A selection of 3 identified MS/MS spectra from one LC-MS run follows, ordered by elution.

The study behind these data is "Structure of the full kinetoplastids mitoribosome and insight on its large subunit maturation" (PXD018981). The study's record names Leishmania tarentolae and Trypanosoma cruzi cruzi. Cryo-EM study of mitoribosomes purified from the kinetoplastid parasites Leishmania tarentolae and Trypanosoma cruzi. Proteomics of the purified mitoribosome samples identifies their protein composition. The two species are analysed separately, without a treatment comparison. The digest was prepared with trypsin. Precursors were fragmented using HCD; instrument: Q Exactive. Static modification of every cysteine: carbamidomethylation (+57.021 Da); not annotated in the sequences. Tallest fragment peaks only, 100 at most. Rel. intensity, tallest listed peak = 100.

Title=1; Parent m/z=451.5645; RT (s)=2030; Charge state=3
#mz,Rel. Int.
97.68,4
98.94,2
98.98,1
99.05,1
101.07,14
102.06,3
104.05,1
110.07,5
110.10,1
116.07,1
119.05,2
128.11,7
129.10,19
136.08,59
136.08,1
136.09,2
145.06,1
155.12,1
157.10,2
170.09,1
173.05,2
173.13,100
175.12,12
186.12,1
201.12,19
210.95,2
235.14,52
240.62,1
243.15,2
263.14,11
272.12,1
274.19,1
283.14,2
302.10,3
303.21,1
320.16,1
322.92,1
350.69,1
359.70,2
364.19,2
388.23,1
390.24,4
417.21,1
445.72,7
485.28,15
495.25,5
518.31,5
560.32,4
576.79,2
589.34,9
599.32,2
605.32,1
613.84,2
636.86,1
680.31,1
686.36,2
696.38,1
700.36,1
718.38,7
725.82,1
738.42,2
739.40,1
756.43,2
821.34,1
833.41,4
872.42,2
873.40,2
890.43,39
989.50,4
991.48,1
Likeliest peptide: TVYVGDEAQSKR [0.99]
Chemical formula: C57H93N17O21
Precursor mass error: -1.1 ppm
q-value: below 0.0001
Species: Leishmania tarentolae
Neutral mass: 1351.672 Da
Annotation: 101.07 -> imm Q; 102.06 -> imm E; 129.10 -> internal-VG-28; 136.08 -> imm Y; 145.06 -> internal-GD-28; 157.10 -> internal-VG; 173.05 -> internal-GD; 173.13 -> a2; 175.12 -> y1; 201.12 -> b2; 235.14 -> internal-VY-28; 263.14 -> internal-VY; 272.12 -> internal-VGD; 302.10 -> internal-GDE; 303.21 -> y2; 320.16 -> internal-YVG; 350.69 -> y6-18^2; 359.70 -> y6^2; 364.19 -> b3; 390.24 -> y3; 417.21 -> y7^2; 445.72 -> y8^2; 495.25 -> y9^2; 518.31 -> y4; 576.79 -> y10^2; 589.34 -> y5; 718.38 -> y6; 833.41 -> y7; 872.42 -> y8-18; 890.43 -> y8; 989.50 -> y9
Looks chimeric with: KSRPSLSNPNVR, 3+, precursor 452.26. Ions: 274.19 -> y2; 388.23 -> y3; 485.28 -> y4; 599.32 -> y5; 686.36 -> y6; 756.43 -> b7

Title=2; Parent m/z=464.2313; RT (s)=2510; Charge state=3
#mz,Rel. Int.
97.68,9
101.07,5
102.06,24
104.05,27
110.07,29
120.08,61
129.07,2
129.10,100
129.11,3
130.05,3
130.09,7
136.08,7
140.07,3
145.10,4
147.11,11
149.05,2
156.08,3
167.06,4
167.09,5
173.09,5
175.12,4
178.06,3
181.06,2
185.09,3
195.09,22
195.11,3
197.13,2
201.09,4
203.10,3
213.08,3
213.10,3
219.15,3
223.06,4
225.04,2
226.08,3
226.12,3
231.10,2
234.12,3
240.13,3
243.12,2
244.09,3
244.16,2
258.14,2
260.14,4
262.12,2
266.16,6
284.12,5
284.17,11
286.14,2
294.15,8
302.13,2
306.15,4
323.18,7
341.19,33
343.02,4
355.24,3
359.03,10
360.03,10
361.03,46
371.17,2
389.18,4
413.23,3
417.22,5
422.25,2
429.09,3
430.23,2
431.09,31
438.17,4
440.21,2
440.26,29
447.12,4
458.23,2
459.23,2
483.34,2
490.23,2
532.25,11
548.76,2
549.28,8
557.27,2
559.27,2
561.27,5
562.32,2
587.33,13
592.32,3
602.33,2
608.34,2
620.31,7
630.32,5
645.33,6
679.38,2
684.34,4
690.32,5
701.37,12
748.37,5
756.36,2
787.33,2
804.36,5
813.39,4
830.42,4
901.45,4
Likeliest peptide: MKETAENFVGHK [0.99]
Chemical formula: C60H95N17O19S
Precursor mass error: +0.7 ppm
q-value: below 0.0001
Neutral mass: 1389.672 Da
Annotation: 102.06 -> imm E; 104.05 -> imm M; 110.07 -> imm H; 120.08 -> imm F; 129.10 -> y1-18; 130.09 -> y1-17; 147.11 -> y1; 243.12 -> b2-17; 260.14 -> b2; 266.16 -> y2-18; 284.12 -> internal-ETA-18; 284.17 -> y2; 294.15 -> internal-VGH; 302.13 -> internal-ETA; 323.18 -> y3-18; 341.19 -> y3; 371.17 -> b3-18; 389.18 -> b3; 422.25 -> y4-18; 430.23 -> internal-KETA; 440.26 -> y4; 490.23 -> b4; 557.27 -> y10-18^2; 561.27 -> b5; 587.33 -> y5; 630.32 -> y11^2; 684.34 -> y6-17; 690.32 -> b6; 701.37 -> y6; 787.33 -> b7-17; 804.36 -> b7; 813.39 -> y7-17; 830.42 -> y7; 901.45 -> y8

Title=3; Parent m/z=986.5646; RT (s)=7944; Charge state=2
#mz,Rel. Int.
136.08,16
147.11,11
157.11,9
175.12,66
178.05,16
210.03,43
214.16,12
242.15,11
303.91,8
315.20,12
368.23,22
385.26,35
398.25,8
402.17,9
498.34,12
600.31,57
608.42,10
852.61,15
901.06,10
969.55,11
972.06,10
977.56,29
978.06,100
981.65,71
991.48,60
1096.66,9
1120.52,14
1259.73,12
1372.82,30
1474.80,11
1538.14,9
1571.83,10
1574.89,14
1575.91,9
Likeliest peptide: QLRSDIYDELLKLPLR [0.99]
Chemical formula: C89H150N24O26
Precursor mass error: -0.3 ppm
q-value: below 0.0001
Species: Leishmania tarentolae
Neutral mass: 1971.115 Da
Annotation: 136.08 -> imm Y; 157.11 -> y1-18; 175.12 -> y1; 214.16 -> a2; 242.15 -> b2; 368.23 -> y3-17; 385.26 -> y3; 398.25 -> b3; 498.34 -> y4; 600.31 -> b5; 852.61 -> y7; 977.56 -> parent-18^2; 978.06 -> parent-17^2; 981.65 -> y8; 991.48 -> b8; 1096.66 -> y9; 1120.52 -> b9; 1259.73 -> y10; 1372.82 -> y11; 1474.80 -> b12; 1574.89 -> y13